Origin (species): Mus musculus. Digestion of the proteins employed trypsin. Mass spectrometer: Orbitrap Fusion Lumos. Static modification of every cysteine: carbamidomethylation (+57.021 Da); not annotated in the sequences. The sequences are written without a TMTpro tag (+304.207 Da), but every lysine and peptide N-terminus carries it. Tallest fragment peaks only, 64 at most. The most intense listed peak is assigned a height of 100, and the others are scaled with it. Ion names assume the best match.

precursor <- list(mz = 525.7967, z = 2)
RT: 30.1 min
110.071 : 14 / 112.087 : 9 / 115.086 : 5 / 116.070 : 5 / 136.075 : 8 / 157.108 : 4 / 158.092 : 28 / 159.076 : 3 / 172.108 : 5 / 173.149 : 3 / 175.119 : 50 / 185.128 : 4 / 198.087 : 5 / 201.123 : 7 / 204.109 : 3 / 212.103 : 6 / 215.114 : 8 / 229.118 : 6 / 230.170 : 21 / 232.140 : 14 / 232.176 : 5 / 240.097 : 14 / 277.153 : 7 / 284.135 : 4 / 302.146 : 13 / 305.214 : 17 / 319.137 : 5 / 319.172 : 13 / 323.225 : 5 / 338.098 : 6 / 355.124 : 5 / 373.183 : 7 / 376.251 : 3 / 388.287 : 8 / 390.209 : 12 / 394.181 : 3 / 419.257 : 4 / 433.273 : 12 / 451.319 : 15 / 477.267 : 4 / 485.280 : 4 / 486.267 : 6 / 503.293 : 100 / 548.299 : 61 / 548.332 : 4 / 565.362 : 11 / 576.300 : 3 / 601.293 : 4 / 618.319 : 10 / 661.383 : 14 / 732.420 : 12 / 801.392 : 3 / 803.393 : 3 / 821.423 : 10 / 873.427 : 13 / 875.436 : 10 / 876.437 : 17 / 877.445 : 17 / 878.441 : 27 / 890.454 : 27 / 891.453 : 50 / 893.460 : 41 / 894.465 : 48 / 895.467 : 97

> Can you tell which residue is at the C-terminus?
Arginine, R.

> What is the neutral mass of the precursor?
A neutral mass of 1049.579 Da follows from (m/z − 1.00728) × 2.

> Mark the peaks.
175.119 [y1] | 232.140 [y2] | 319.172 [y3] | 390.209 [y4] | 503.293 [y5] | 618.319 [y6] | 433.273 [b1] | 548.299 [b2] | 661.383 [b3] | 732.420 [b4] | 157.108 [y1-H2O] | 158.092 [y1-NH3] | 215.114 [y2-NH3] | 302.146 [y3-NH3] | 373.183 [y4-NH3] | 485.280 [y5-H2O] | 486.267 [y5-NH3] | 601.293 [y6-NH3] | 112.087 [Imm-R-NH3] | 305.214 [tag ion]

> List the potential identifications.
QDIASGR
Probability: 0.99

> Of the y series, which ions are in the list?
y1, y2, y3, y4, y5 and y6.